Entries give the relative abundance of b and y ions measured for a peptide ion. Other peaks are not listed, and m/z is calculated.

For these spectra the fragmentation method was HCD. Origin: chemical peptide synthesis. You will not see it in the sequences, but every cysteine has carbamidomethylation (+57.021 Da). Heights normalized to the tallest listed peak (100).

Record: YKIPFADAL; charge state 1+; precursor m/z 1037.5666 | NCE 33
203.139: 3 "y2", 292.166: 17 "b2", 389.203: 6 "y4", 405.250: 17 "b3", 536.271: 3 "y5", 633.324: 100 "y6", 649.371: 4 "b5", 720.408: 6 "b6", 746.408: 15 "y7", 835.435: 5 "b7",
906.472: 5 "b8"

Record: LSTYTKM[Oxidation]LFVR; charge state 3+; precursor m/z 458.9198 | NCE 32
175.119: 55 "y1", 201.123: 48 "b2", 274.187: 27 "y2", 405.239: 33 "y6++", 421.256: 49 "y3", 455.763: 60 "y7++", 534.340: 68 "y4", 537.294: 67 "y8++", 587.818: 59 "y9++", 631.334: 100 "y10++",
681.375: 74 "y5", 809.470: 43 "y6", 841.412: 2 "b7", 910.518: 58 "y7", 1073.581: 15 "y8"

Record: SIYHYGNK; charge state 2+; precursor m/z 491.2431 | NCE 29
147.113: 42 "y1", 201.123: 85 "b2", 261.156: 13 "y2", 309.653: 16 "y5++", 318.177: 34 "y3", 391.185: 35 "y6++", 481.241: 100 "y4", 501.246: 14 "b4", 618.299: 48 "y5", 781.363: 61 "y6"

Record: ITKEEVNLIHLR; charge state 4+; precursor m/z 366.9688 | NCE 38
175.119: 52 "y1", 213.135: 20 "y3++", 215.139: 1 "b2", 269.677: 4 "y4++", 288.203: 35 "y2", 326.219: 2 "y5++", 343.234: 1 "b3", 383.240: 3 "y6++", 407.719: 1 "b7++", 417.579: 1 "y10+++",
425.262: 100 "y3", 432.774: 1 "y7++", 472.277: 1 "b4", 538.346: 49 "y4", 561.817: 1 "y9++", 601.319: 2 "b5", 651.430: 16 "y5", 700.388: 1 "b6", 765.473: 23 "y6", 814.430: 1 "b7",
864.541: 8 "y7", 993.584: 2 "y8", 1122.627: 1 "y9"

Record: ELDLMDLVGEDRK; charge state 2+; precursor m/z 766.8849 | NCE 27
147.113: 6 "y1", 243.134: 10 "b2", 303.214: 32 "y2", 358.161: 46 "b3", 418.241: 11 "y3", 471.245: 20 "b4", 531.766: 9 "y9++", 547.283: 8 "y4", 588.308: 37 "y10++", 602.285: 9 "b5",
604.305: 100 "y5", 645.822: 30 "y11++", 702.364: 10 "y12++", 703.373: 53 "y6", 717.312: 23 "b6", 816.457: 44 "y7", 830.396: 13 "b7", 929.465: 10 "b8", 931.484: 74 "y8", 1062.525: 63 "y9",
1175.609: 14 "y10", 1230.556: 5 "b11", 1290.636: 27 "y11"

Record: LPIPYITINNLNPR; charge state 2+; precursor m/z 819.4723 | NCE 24
175.119: 1 "y1", 211.144: 36 "b2", 272.172: 8 "y2", 324.228: 28 "b3", 386.215: 5 "y3", 421.281: 2 "b4", 471.262: 1 "y8++", 499.299: 1 "y4", 527.804: 1 "y9++", 584.344: 4 "b5",
609.336: 1 "y10++", 613.342: 2 "y5", 657.862: 100 "y11++", 697.428: 6 "b6", 714.404: 23 "y12++", 727.385: 9 "y6", 762.930: 9 "y13++", 798.476: 2 "b7", 840.469: 7 "y7", 911.560: 1 "b8",
941.516: 23 "y8", 1025.603: 1 "b9", 1054.600: 11 "y9", 1139.646: 1 "b10", 1217.664: 7 "y10", 1252.730: 1 "b11", 1314.716: 89 "y11", 1366.773: 2 "b12", 1427.801: 8 "y12", 1524.853: 1 "y13"

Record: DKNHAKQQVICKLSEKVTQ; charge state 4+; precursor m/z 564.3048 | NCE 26
147.076: 92 "y1", 244.129: 65 "b2", 248.119: 29 "b4++", 248.124: 29 "y2", 347.685: 15 "b6++", 358.172: 8 "b3", 402.727: 11 "y7++", 411.714: 17 "b7++", 475.287: 6 "y4", 475.744: 23 "b8++",
484.258: 12 "b12+++", 495.231: 7 "b4", 521.952: 50 "b13+++", 525.278: 37 "b9++", 546.790: 21 "y9++", 563.650: 100 "y14+++", 566.268: 7 "b5", 581.820: 19 "b10++", 587.329: 15 "y15+++", 603.332: 25 "y10++",
604.330: 15 "y5", 633.016: 37 "y16+++", 636.676: 14 "b16+++", 652.866: 22 "y11++", 661.835: 41 "b11++", 669.698: 39 "b17+++", 691.362: 67 "y6", 694.363: 20 "b6", 703.381: 62 "b18+++", 716.895: 19 "y12++",
725.883: 34 "b12++", 780.924: 12 "y13++", 804.446: 16 "y7"

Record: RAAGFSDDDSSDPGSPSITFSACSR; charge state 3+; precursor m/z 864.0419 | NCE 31
175.119: 5 "y1", 228.146: 2 "b2", 262.151: 4 "y2", 299.183: 6 "b3", 356.204: 3 "b4", 422.182: 8 "y3", 468.196: 3 "b9++", 493.219: 10 "y4", 503.272: 15 "b5", 511.712: 6 "b10++",
563.271: 33 "y10++", 580.251: 30 "y5", 590.305: 7 "b6", 606.788: 4 "y11++", 612.742: 3 "b12++", 661.268: 2 "b13++", 683.825: 30 "y13++", 689.779: 5 "b14++", 705.331: 13 "b7", 727.319: 33 "y6",
733.295: 8 "b15++", 820.358: 14 "b8", 828.367: 72 "y7", 828.370: 72 "y16++", 935.385: 22 "b9", 941.451: 19 "y8", 1022.417: 7 "b10", 1028.483: 22 "y9", 1109.449: 10 "b11", 1125.536: 83 "y10",
1212.568: 6 "y11", 1224.476: 100 "b12", 1269.589: 9 "y12", 1366.642: 16 "y13", 1378.551: 6 "b14", 1465.583: 16 "b15"

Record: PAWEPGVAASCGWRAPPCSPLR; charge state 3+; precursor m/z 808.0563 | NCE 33
169.097: 12 "b2", 175.119: 7 "y1", 355.176: 13 "b3", 484.219: 9 "b4", 772.366: 4 "y13++", 808.399: 68 "b8", 826.424: 4 "y7", 843.404: 11 "y15++", 892.938: 5 "y16++", 897.461: 3 "y8",
921.449: 14 "y17++", 969.975: 100 "y18++", 1034.496: 11 "y19++", 1127.536: 10 "y20++", 1163.054: 6 "y21++"

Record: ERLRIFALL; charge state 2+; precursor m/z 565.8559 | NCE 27
132.102: 14 "y1", 245.186: 20 "y2", 278.172: 4 "b4++", 286.151: 6 "b2", 334.714: 4 "b5++", 408.248: 4 "b6++", 443.767: 14 "b7++", 500.309: 52 "b8++", 501.335: 100 "y8++", 555.336: 4 "b4",
732.477: 2 "y6", 845.561: 17 "y7"

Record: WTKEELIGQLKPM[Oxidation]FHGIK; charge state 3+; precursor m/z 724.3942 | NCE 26
147.113: 34 "y1", 260.197: 13 "y2", 288.134: 34 "b2", 317.218: 10 "y3", 423.221: 12 "y7++", 487.268: 9 "y8++", 545.272: 26 "b4", 636.350: 15 "y11++", 674.314: 10 "b5", 692.892: 51 "y12++",
749.434: 19 "y13++", 813.955: 27 "y14++", 845.434: 100 "y7", 878.477: 90 "y15++", 900.483: 16 "b7", 942.524: 78 "y16++", 957.504: 12 "b8", 973.529: 14 "y8", 993.048: 45 "y17++", 1013.035: 20 "b17++",
1085.563: 13 "b9", 1198.647: 16 "b10", 1271.693: 11 "y11"

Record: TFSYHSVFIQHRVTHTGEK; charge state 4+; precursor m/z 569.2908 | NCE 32
147.113: 53 "y1", 249.123: 20 "b2", 333.177: 17 "y3", 434.225: 23 "y4", 571.283: 21 "y5", 592.648: 100 "y15+++", 596.813: 22 "y10++", 653.355: 21 "y11++", 676.013: 79 "y17+++", 725.036: 28 "y18+++",
726.889: 50 "y12++", 776.423: 47 "y13++", 819.939: 87 "y14++", 888.469: 36 "y15++"